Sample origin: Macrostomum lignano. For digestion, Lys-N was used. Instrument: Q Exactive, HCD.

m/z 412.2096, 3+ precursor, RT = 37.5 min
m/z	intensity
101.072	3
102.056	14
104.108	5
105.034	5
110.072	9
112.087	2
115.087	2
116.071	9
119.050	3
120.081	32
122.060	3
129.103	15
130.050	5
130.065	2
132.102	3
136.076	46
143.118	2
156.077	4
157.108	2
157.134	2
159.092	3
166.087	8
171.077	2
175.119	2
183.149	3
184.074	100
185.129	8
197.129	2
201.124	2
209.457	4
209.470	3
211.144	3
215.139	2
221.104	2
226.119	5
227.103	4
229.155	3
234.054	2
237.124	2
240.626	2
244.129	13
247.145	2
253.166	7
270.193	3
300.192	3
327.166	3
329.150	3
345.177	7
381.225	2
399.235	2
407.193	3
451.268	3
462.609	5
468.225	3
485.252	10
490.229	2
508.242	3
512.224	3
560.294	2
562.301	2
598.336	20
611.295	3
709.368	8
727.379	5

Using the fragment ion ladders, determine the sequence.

The 3+ precursor ion, m/z 412.2096, has neutral mass 1233.607 Da.

Starting from water plus a proton (19.018), the y series reads from the C-terminus:
y1 166.087: +147.069 = F
y2 329.150: +163.063 = Y
y3 485.252: +156.102 = R
y4 598.336: +113.084 = L/I
y5 727.379: +129.043 = E
Intact peptide (MH+) less the final y ion: 507.24 = a gap (residues unknown)

b series | from N-terminus | start H+ (1.007):
b2 244.129: +243.122 = a gap, perhaps D + K, or R + S
b3 345.177: +101.048 = T
b4 508.242: +163.065 = Y

These steps get as far as [243.122 Da]TYELRYF, leaving the gaps open. Leu and Ile weigh the same, so both are written L.

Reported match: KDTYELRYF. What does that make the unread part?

243.122: KD, 243.122 by calculation
Whole peptide: calculated 1233.603 Da, measured 1233.607.

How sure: very strong, 99%
Marked peaks: 166.09 y1, 329.15 y2, 485.25 y3, 598.34 y4, 727.38 y5, 244.13 b2, 345.18 b3, 508.24 b4, 468.23 y3-NH3, 709.37 y5-H2O, 226.12 b2-H2O, 227.10 b2-NH3, 327.17 b3-H2O, 490.23 b4-H2O, 381.23 internal-ELR-H2O, 399.24 internal-ELR, 562.30 internal-YELR, 102.06 immonium E, 112.09 immonium R-NH3, 120.08 immonium F, 136.08 immonium Y